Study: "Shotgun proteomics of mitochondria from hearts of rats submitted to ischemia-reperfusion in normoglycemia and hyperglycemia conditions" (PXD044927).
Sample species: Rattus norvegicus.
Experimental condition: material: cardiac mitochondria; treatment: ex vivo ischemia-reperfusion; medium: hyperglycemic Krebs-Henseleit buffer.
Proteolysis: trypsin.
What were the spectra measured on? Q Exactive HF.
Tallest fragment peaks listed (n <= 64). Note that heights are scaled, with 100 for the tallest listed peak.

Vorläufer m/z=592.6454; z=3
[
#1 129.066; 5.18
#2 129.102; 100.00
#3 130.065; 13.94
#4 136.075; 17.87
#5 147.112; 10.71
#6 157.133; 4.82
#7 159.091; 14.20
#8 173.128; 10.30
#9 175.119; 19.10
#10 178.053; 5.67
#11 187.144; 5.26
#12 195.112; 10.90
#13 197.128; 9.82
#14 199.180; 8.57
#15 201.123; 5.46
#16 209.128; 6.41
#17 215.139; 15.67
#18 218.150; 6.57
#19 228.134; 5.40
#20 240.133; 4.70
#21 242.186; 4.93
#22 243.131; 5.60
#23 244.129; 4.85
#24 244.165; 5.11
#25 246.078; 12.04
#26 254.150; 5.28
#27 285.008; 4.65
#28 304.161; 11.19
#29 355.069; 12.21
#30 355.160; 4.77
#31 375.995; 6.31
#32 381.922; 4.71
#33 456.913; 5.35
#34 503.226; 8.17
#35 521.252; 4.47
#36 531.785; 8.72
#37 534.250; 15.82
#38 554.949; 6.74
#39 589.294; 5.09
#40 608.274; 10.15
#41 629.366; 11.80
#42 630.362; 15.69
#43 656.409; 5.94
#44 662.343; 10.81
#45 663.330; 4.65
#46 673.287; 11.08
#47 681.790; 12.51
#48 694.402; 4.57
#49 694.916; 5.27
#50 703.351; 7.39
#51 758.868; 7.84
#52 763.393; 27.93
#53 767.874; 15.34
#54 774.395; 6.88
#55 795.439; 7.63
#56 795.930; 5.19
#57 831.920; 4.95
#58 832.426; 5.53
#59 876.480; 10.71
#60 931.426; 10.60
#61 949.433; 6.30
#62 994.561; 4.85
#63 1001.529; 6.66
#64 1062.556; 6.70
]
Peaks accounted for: y1 +R = 175.119 | y2 +E = 304.161 | y4 +TE = 534.250 | y5 +K = 662.343 | y6 +T = 763.393 | y7 +L = 876.480 | y8 +W = 1062.556 | y8(2+) = 531.785 | y9(2+) +D = 589.294 | y11(2+) +LD = 703.351 | y12(2+) +E = 767.874 | y13(2+) +K = 831.920 | y13(3+) = 554.949 | b2 +LK = 242.186 | y12-H2O(2+) = 758.868 | Imm-W = 159.091 | y13(2+) isotope = 832.426
What it could be: {"LKELDDWLTKTEER": "99%"}
Theoretical neutral mass: 1774.9101 Da
Error: +2.4 ppm
Intensity explained: 28%
Bond coverage: 11 of 13
Measured neutral mass: 1774.914 Da